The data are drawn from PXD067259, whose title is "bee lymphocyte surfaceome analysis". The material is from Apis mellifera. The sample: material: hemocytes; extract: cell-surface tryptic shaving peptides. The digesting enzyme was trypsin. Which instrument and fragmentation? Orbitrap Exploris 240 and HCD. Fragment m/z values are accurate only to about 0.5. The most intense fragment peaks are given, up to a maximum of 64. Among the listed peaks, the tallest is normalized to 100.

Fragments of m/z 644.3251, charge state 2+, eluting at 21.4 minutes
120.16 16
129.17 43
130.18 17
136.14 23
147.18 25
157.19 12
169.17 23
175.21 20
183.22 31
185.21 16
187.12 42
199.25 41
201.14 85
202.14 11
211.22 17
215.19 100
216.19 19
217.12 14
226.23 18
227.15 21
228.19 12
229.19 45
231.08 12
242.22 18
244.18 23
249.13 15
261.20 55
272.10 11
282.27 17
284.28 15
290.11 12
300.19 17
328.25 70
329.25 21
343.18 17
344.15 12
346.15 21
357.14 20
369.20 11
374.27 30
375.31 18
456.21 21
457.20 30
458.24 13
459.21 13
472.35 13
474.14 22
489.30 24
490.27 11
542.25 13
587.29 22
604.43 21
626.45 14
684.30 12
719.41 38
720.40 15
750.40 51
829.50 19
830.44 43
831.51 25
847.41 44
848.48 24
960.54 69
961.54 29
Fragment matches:
129.17	y1-H2O
147.18	y1
187.12	a2
215.19	b2
244.18	y2-NH3
261.20	y2
300.19	a3
328.25	b3
374.27	y3
489.30	y4
587.29	y5-NH3
604.43	y5
719.41	y6
720.40	y6 iso1
830.44	y7-NH3
831.51	y7-NH3 iso1
847.41	y7
848.48	y7 iso1
960.54	y8
961.54	y8 iso1
Matches: {"VDIIQDDDLNK": 0.99}
Formula: C54H90N14O22
Calculated mass: 1286.6354 Da
Explained intensity: 46%
Bond coverage: 9 of 10
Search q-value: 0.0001
From protein: Protein seele (LOC410890, A0A7M7IT99)
Residues: 115-125